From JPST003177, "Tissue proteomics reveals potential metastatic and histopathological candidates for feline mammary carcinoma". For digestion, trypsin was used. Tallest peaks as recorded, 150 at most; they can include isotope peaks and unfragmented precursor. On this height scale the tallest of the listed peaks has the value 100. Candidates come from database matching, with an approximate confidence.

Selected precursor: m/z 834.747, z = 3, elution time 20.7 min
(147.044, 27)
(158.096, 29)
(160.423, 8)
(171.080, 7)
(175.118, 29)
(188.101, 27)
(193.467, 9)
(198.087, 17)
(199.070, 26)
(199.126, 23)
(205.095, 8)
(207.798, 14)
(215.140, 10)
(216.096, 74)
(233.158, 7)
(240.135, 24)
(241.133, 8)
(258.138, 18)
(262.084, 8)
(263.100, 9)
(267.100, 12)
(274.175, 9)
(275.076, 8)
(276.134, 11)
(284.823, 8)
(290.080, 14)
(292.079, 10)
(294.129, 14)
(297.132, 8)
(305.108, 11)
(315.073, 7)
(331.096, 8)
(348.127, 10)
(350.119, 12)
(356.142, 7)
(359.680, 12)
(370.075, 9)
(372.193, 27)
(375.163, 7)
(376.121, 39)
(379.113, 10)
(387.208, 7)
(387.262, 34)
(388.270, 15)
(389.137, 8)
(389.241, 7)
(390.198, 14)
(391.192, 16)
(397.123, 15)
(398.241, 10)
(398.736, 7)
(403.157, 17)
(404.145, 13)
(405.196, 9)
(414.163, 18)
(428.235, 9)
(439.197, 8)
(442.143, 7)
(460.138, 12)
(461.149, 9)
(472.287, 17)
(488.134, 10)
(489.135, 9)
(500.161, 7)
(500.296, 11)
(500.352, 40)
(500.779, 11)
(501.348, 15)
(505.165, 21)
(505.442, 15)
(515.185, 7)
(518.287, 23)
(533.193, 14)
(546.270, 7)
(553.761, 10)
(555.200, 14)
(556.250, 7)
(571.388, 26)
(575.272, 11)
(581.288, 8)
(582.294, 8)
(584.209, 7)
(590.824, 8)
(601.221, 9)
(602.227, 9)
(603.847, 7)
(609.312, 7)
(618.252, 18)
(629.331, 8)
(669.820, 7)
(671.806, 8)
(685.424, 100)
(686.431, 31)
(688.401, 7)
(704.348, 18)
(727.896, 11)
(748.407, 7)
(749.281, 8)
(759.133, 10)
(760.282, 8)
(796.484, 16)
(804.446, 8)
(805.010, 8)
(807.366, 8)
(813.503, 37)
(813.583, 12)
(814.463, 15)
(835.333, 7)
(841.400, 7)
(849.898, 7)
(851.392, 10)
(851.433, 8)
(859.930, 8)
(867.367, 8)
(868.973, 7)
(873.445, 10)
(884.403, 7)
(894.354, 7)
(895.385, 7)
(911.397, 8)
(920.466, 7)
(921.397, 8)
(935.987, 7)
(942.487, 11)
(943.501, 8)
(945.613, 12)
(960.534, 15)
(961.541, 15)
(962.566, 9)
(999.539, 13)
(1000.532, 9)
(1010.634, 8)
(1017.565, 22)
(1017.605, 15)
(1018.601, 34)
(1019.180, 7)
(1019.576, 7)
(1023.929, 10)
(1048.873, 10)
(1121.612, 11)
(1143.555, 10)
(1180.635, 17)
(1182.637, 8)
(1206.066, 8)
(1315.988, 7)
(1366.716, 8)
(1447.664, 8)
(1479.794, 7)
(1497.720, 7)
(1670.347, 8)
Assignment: no confident match